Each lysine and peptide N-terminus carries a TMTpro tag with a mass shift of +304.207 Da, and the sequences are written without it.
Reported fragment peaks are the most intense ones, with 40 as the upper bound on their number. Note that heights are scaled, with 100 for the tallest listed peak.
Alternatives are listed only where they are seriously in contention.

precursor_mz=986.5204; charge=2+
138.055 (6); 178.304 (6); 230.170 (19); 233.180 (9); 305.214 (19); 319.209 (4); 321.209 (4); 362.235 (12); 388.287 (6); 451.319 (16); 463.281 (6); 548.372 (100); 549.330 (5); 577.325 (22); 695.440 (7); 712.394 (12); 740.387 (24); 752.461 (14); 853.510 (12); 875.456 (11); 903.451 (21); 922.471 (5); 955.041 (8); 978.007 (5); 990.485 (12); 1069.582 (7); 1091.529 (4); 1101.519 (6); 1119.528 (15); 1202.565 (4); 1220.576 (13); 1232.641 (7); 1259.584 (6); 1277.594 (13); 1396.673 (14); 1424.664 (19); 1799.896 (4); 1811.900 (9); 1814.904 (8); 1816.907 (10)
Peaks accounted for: y(1) +K at 451.319, y(2) +P at 548.372, y(3) +F at 695.440, y(4) +G at 752.461, y(5) +T at 853.510, y(7) +SE at 1069.582, y(8) +Y at 1232.641, b(1) +G at 362.235, b(2) +T at 463.281, b(3) +N at 577.325, b(4) +Y at 740.387, b(5) +Y at 903.451, b(6) +S at 990.485, b(7) +E at 1119.528, b(8) +T at 1220.576, b(9) +G at 1277.594, b(10) +F at 1424.664, b(7)-H2O at 1101.519, b(8)-H2O at 1202.565, b(9)-H2O at 1259.584, a(3) at 549.330, a(4) at 712.394, a(5) at 875.456, a(7) at 1091.529, a(10) at 1396.673, p-NH3^2 at 978.007, intact tag at 305.214
Top hit: GTNYYSETGFPK
Conf.: confident, 99%
Alternative assignments: n/a
Modifications: only the fixed ones; Theoretical neutral mass: 1971.0235 Da; Precursor mass error: +1.4 ppm; From protein: Tetraspanin-6 (Tspan6, O70401); Taxon: Mus musculus; Measured neutral mass: 1971.026 Da; Order taken from the database: none

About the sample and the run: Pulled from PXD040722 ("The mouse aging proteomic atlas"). The sample under study is from Mus musculus. Recorded for this sample: strain: C57BL/6J; genotype: wild type; mixed in run: ages 6, 15, 24 and 30 months. The digestion used trypsin. Acquisition was done on Orbitrap Fusion Lumos.